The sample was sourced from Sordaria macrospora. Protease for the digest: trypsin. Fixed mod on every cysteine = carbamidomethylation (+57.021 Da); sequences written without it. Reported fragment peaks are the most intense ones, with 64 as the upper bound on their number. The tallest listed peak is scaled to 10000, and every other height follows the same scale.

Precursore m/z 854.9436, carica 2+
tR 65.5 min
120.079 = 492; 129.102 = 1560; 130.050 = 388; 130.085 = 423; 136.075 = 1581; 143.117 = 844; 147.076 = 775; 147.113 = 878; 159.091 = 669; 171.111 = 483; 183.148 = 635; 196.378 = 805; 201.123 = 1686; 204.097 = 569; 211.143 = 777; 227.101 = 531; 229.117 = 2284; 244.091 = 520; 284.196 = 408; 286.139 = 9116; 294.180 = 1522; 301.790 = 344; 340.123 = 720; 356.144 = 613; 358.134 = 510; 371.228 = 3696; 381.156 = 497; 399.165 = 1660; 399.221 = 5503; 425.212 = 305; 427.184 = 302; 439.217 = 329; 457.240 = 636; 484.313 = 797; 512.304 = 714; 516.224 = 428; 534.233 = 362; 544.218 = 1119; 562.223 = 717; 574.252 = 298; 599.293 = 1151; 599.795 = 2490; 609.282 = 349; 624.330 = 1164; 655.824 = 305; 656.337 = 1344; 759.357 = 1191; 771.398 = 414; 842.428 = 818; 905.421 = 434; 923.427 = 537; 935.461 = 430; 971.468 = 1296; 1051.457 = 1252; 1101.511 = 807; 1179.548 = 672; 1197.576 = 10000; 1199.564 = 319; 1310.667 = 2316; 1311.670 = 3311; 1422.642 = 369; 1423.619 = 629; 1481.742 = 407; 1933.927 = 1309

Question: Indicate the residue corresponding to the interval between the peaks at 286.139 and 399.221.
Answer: Observed 113.082, residue mass 113.084, matched to leucine or isoleucine (L/I).

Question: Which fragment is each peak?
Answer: 120.079 = F immonium | 129.102 = y1-H2O+ | 130.085 = y1-NH3+ | 136.075 = Y immonium | 143.117 = internal LG-CO | 147.113 = y1+ | 171.111 = internal LG | 183.148 = internal LP-CO | 201.123 = a2+ | 211.143 = internal LP | 227.101 = internal PE | 229.117 = b2+ | 284.196 = internal LGI | 286.139 = b3+ | 356.144 = internal PEE | 371.228 = a4+ | 399.221 = b4+ | 439.217 = y3+ | 484.313 = a5+ | 512.304 = b5+ | 599.293 = y10++ | 624.330 = y5+ | 655.824 = y11++ | 771.398 = y6+ | 842.428 = y7+ | 971.468 = y8+ | 1179.548 = y10-H2O+ | 1197.576 = y10+ | 1310.667 = y11+ | 1311.670 = y11+ iso1

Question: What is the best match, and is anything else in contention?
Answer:
- DLGILPEEAFGKYEK 99%

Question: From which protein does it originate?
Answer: Structural maintenance of chromosomes protein (SMACR_01999, A0A8S8ZS30), residues 936 to 950.